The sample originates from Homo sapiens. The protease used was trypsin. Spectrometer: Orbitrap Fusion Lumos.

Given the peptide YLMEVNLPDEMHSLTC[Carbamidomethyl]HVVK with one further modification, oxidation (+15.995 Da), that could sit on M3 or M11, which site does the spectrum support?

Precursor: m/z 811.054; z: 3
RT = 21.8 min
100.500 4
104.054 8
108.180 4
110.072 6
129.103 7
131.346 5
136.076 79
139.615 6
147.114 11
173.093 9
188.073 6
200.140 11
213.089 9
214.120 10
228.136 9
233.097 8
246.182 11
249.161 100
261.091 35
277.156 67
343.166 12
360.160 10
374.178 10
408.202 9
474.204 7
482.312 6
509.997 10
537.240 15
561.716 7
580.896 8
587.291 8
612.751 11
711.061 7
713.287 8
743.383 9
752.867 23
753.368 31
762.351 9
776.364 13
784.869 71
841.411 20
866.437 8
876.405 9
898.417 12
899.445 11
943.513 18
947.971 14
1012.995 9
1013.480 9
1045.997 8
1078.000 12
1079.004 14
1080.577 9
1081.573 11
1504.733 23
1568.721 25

The site turns out to be M11: YLMEVNLPDEM[Oxidation]HSLTC[Carbamidomethyl]HVVK. ion(s): y13(2+) at 784.869, y14(2+) at 841.411 and y13 at 1568.721 | fits: M11 | does not fit: M3.

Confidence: near certain, 99%
Peak assignments:
147.11	y1
246.18	y2
482.31	y4
743.38	y6
943.51	y8
1080.58	y9
1568.72	y13
784.87	y13(2+)
841.41	y14(2+)
898.42	y15(2+)
947.97	y16(2+)
1078.00	y18(2+)
277.16	b2
408.20	b3
537.24	b4
129.10	y1-H2O
1504.73	y13-CH4SO
752.87	y13-CH4SO(2+)
776.36	y13-NH3(2+)
866.44	y15-CH4SO(2+)
249.16	a2
200.14	int NL-CO
213.09	int PD
214.12	int VN
228.14	int NL
233.10	int ME-CO
261.09	int ME
343.17	int EVN
360.16	int MEV
374.18	int LME
474.20	int MEVN
104.05	immonium M
110.07	immonium H
136.08	immonium Y
753.37	y13-CH4SO(2+) M+1
1081.57	y9 M+1